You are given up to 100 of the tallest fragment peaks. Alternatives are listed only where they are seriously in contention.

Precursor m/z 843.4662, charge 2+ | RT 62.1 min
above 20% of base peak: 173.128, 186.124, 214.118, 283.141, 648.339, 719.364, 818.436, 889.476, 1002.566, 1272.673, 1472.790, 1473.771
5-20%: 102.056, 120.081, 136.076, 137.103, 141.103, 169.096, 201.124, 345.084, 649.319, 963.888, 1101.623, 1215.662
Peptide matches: {"NVSLGNVLAVAYATQR[Label:13C(6)15N(4)]": "99%"}
Modified residues: a heavy SILAC label on R16; Theoretical neutral mass: 1684.9136 Da; Backbone bonds with an ion: 9 of 15; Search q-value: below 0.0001; Stretches of unproven order: N1-V2, S3-G5, Y12-A13, T14-R16
Peak annotations:
- 1002.57: y9
- 889.48: y8
- 186.12: a2
- 214.12: b2
- 1272.67: b13
- 283.14: b3-H2O
- 818.44: y7
- 1472.79: y14
- 719.36: y6
- 173.13: internal SL-CO
- 648.34: y5
- 1101.62: y10
- 201.12: internal SL
- 136.08: imm. Y
- 1215.66: y11

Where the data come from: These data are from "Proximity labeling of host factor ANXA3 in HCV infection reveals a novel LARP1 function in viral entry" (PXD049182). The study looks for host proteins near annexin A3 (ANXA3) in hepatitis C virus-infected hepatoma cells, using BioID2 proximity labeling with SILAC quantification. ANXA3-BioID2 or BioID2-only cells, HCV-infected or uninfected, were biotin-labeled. Sample conditions: organism: Homo sapiens; hepatitis C virus; strain: Huh7.5; material: cell lysate streptavidin pull-down; extract: biotinylated proteins, streptavidin enrichment, in-gel trypsin digest. Protease for the digest: trypsin. Instrument and fragmentation method: Q Exactive, HCD.